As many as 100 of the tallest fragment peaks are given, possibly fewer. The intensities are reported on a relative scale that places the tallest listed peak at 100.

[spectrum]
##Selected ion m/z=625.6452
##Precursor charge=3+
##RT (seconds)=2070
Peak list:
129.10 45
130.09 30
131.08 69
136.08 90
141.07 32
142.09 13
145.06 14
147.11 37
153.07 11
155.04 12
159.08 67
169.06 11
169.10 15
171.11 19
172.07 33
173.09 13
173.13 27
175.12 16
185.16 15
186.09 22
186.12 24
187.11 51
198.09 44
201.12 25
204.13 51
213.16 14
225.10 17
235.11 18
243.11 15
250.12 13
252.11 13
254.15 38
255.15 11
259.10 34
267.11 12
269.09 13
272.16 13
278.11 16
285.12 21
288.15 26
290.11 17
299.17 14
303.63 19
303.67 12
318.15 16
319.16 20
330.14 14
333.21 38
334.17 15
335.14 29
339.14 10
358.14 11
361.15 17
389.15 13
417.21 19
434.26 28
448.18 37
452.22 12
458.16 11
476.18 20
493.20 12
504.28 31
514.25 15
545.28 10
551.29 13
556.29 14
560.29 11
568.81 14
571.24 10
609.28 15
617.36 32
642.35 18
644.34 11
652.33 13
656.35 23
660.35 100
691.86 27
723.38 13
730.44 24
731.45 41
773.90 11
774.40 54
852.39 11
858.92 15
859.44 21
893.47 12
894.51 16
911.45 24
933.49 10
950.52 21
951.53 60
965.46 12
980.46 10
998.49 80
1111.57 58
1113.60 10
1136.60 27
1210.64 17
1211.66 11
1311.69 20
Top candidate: ASGNYATVISHNPETK(+58.01)K
Confidence in the match: leaning, 75%
Runners-up: none
Ion assignments:
y(1)-H2O: 129.10
y(1)-NH3: 130.09
a(2): 131.08
imm Y: 136.08
b(2)-H2O: 141.07
int SG: 145.06
y(1): 147.11
b(2): 159.08
int GN: 172.07
int AT: 173.09
int TV-CO: 173.13
int VI-CO: 185.16
b(3)-H2O: 198.09
int TV: 201.12
int VI: 213.16
int SH: 225.10
int YA: 235.11
int NY-CO: 250.12
int HN: 252.11
int ATV-H2O: 254.15
int SGN: 259.10
int ATV: 272.16
int NY: 278.11
int TK(+58.01): 288.15
b(4): 330.14
y(2): 333.21
int GNY: 335.14
int SHN: 339.14
y(3): 434.26
int ISHN: 452.22
b(5)-NH3: 476.18
b(5): 493.20
int PETK(+58.01): 514.25
y(4)-H2O: 545.28
y(9)^2: 556.29
y(5)-H2O: 642.35
y(11)^2: 656.35
y(5): 660.35
y(12)^2: 691.86
y(6): 774.40
y(15)^2: 858.92
b(9)-H2O: 859.44
y(7): 911.45
y(8): 998.49
y(9): 1111.57
y(10): 1210.64
y(11): 1311.69

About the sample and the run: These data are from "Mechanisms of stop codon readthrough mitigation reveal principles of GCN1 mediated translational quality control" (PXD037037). Species listed for the study: Caenorhabditis elegans and Homo sapiens. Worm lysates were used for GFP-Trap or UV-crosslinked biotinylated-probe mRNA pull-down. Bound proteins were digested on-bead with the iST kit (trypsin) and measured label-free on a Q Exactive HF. The digestion used trypsin. Acquisition: HCD on Q Exactive HF.